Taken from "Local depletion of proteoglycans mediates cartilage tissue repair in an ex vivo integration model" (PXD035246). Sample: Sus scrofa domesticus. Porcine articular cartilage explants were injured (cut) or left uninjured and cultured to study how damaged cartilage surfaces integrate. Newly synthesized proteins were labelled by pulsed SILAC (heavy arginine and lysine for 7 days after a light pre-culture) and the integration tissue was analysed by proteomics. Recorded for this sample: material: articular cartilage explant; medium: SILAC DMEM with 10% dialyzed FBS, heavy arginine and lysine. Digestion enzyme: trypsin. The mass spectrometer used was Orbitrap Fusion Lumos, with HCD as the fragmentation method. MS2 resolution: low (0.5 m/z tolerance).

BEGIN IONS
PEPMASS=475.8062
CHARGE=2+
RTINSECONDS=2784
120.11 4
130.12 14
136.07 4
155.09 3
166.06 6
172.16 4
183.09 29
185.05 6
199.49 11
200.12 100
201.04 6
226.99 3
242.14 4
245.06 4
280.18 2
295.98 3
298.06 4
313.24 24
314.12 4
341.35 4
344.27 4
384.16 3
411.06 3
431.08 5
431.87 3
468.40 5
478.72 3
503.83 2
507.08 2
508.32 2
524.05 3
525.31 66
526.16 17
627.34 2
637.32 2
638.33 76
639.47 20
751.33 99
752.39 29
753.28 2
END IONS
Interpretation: AQILGGILR(+10)
Confidence in the match: confident
Modified residues: a heavy SILAC label on R9; Calculated monoisotopic mass: 949.5948 Da
Fragment assignments: 200.12 = b2 | 751.33 = y7 | 638.33 = y6 | 525.31 = y5 | 183.09 = b2-17 | 752.39 = y7 isotope | 313.24 = b3 | 639.47 = y6 isotope | 526.16 = y5 isotope | 185.05 = y1 | 468.40 = y4 | 298.06 = y2 | 172.16 = a2 | 295.98 = b3-17 | 411.06 = y3 | 280.18 = y2-18 | 508.32 = y5-17